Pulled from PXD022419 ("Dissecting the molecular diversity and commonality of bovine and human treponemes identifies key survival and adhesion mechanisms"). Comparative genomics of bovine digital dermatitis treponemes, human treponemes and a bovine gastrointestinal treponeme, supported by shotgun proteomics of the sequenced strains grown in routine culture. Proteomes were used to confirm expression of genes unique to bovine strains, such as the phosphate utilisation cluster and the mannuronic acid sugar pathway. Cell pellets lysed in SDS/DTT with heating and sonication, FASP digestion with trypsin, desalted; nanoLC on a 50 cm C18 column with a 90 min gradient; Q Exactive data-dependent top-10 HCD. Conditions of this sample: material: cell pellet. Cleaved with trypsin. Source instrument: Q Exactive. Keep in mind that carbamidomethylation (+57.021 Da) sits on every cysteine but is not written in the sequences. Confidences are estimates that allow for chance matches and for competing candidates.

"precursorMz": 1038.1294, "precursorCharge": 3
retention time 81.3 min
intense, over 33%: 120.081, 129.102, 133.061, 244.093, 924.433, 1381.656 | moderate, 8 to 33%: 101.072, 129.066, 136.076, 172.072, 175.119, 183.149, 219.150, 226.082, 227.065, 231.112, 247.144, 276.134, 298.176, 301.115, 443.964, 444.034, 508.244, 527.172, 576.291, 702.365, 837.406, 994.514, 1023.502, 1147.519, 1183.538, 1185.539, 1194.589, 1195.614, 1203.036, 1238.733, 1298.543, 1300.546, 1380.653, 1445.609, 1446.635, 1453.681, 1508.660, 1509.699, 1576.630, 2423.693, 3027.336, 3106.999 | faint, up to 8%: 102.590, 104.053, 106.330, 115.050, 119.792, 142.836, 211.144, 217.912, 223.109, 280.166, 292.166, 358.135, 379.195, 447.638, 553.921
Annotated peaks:
175.119	y1 +R
576.291	y5
837.406	y7 +NF
924.433	y8 +S
1023.502	y9 +V
1183.538	y10 +C
1147.519	y19++
244.093	b2 +DQ
358.135	b3 +N
1203.036	y20-NH3++
226.082	b2-H2O
227.065	b2-NH3
527.172	b5-NH3
280.166	int PIS-H2O
298.176	int PIS
301.115	int NGE
379.195	int SYK
101.072	immonium Q
104.053	immonium M
120.081	immonium F
136.076	immonium Y
Possible peptides:
- DQNGEFQPISYKEMFDCVSNFACGLR | 90%
PTMs: only the fixed ones
Molecular formula: C134H198N36O44S3
Monoisotopic mass: 3111.3525 Da
Precursor error: +4.5 ppm
Share of listed intensity explained: 41%
Bonds covered: 9 of 25
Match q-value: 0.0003
Observed mass: 3111.366 Da
Order not shown by the fragments: D1-Q2, G4-Q7, P8-D16, N20-F21, A22-L25